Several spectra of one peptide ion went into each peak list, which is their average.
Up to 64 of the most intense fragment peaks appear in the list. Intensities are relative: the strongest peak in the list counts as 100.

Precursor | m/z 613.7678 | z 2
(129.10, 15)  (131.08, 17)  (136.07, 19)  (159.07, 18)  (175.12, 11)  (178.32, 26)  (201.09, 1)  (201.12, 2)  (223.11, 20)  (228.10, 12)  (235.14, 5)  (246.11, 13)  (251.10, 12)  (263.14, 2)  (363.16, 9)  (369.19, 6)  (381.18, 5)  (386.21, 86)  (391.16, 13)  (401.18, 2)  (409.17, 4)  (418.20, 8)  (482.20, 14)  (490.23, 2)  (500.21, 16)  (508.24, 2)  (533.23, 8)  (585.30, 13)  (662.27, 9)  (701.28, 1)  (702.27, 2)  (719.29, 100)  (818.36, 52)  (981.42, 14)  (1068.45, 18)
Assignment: SASYVGEDNER
Certainty: very strong
Molecular formula: C49H75N15O22 | Calculated mass: 1225.5211 Da | Explained intensity: 66% | Protein match: Threonine--tRNA ligase (thrS, P0A8M3) | Residues: 494-504 | Taxon: Escherichia coli | Order not fixed by the main ion series: S1-A2, N9-E10
Peak labels:
175.12 y(1)
418.20 y(3)
533.23 y(4)
662.27 y(5)
719.29 y(6)
818.36 y(7)
981.42 y(8)
1068.45 y(9)
159.07 b(2)
246.11 b(3)
409.17 b(4)
508.24 b(5)
401.18 y(3)-NH3
701.28 y(6)-H2O
702.27 y(6)-NH3
228.10 b(3)-H2O
391.16 b(4)-H2O
490.23 b(5)-H2O
131.08 a(2)
381.18 a(4)
223.11 internal SY-CO
235.14 internal YV-CO
251.10 internal SY
263.14 internal YV
136.07 immonium Y

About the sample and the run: Species sampled: Escherichia coli. The data were collected using HCD fragmentation.